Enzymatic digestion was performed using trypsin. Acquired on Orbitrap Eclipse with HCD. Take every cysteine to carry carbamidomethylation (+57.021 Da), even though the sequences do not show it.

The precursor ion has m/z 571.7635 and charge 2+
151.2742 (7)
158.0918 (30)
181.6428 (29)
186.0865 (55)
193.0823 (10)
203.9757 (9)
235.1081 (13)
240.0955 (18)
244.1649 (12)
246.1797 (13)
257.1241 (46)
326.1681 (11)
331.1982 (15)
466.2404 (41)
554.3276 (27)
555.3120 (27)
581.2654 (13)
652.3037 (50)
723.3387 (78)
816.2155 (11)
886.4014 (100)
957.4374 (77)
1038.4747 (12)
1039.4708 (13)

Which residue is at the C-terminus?
The residue is arginine (R).

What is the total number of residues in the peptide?
11 residues in total.

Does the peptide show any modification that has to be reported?
No, none.

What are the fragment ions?
466.2404 -> y4 | 581.2654 -> y5 | 652.3037 -> y6 | 723.3387 -> y7 | 886.4014 -> y8 | 957.4374 -> y9 | 186.0865 -> b2 | 257.1241 -> b3 | 240.0955 -> b3-17 | 158.0918 -> a2 | 235.1081 -> internal AY

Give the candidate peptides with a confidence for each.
{"NAAYAADGYAR": "99%"}

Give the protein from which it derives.
Pyruvate decarboxylase isozyme 2 (PDC5, P16467), residues 53 to 63; it is shared, with other genes numbering 2.